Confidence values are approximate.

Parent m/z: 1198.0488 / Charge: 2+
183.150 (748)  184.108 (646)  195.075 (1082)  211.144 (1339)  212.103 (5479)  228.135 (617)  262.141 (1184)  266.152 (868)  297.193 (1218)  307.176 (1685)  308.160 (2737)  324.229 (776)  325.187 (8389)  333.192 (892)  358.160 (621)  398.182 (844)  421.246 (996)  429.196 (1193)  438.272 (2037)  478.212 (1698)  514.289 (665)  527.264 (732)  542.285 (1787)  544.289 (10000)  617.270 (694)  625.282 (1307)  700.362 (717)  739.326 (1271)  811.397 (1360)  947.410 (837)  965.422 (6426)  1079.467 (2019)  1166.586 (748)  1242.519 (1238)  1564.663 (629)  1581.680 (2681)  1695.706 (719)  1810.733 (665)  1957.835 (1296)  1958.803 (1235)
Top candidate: NPLIFDNPNQYNPENFSEDK
Est. probability: 99%
Elemental formula: C106H151N27O37
Calculated mass: 2394.0764 Da
Mass error: +2.8 ppm
Share of listed intensity explained: 70%
Bonds covered: 13 of 19
Taxon: Caenorhabditis elegans
Neutral mass: 2394.083 Da
Order taken from the database: N1-P2, P8-Q10, P13-E14, S17-E18, D19-K20
Assigned peaks:
m/z 183.150: int(PL-CO)
m/z 184.108: a2
m/z 195.075: b2-NH3
m/z 211.144: int(PL)
m/z 212.103: b2
m/z 262.141: y2
m/z 297.193: a3
m/z 307.176: b3-H2O
m/z 308.160: b3-NH3
m/z 324.229: int(PLI)
m/z 325.187: b3
m/z 421.246: b4-NH3
m/z 438.272: b4
m/z 478.212: y4
m/z 617.270: int(PNQYN)
m/z 625.282: y5
m/z 700.362: b6
m/z 739.326: y6
m/z 947.410: y8-H2O
m/z 965.422: y8
m/z 1079.467: y9
m/z 1242.519: y10
m/z 1564.663: y13-NH3
m/z 1581.680: y13
m/z 1695.706: y14
m/z 1810.733: y15
m/z 1957.835: y16

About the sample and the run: The study covers Caenorhabditis elegans and Homo sapiens. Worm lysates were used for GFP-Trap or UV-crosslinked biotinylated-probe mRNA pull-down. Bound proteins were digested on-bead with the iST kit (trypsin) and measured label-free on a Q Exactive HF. Enzymatic digestion was performed using trypsin. These are HCD spectra acquired on Q Exactive HF.